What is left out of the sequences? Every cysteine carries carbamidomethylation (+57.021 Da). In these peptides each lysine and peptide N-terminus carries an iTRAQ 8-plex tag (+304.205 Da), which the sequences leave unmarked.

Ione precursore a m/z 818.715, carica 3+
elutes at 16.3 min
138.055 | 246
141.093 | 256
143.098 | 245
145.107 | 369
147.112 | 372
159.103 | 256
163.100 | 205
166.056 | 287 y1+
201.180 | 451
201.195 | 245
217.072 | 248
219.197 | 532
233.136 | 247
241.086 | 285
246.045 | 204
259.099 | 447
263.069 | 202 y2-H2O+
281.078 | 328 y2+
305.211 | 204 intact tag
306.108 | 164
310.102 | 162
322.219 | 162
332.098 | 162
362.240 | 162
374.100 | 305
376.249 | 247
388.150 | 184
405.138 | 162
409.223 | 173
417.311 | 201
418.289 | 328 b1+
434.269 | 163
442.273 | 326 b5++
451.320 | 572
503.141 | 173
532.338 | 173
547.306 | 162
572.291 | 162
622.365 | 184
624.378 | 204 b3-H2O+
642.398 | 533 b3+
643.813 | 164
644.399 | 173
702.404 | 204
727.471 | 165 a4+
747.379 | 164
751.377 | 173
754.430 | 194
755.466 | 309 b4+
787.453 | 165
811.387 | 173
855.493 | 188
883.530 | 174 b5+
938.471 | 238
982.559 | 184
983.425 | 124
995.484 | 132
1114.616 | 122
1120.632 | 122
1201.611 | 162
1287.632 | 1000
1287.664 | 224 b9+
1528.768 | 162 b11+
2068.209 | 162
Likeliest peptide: LSHLQSSDDIQEEEEEDM(ox) (confidence 90%)
Modifications: oxidation on M18; Theoretical neutral mass: 2453.0695 Da; Explained intensity: 22%; Stretches of unproven order: S2-H3, S6-D9, I10-Q11

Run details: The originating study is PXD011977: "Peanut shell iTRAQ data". The specimen is from Arachis hypogaea. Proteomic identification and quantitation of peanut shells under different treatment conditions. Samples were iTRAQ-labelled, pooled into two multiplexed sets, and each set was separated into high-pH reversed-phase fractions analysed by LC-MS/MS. Sample details: run type: fraction series; material: shell; extract: high-pH reversed-phase peptide fraction; itraq channels: mixed treatment conditions. Protease for the digest: trypsin. Spectrometer: TripleTOF 5600.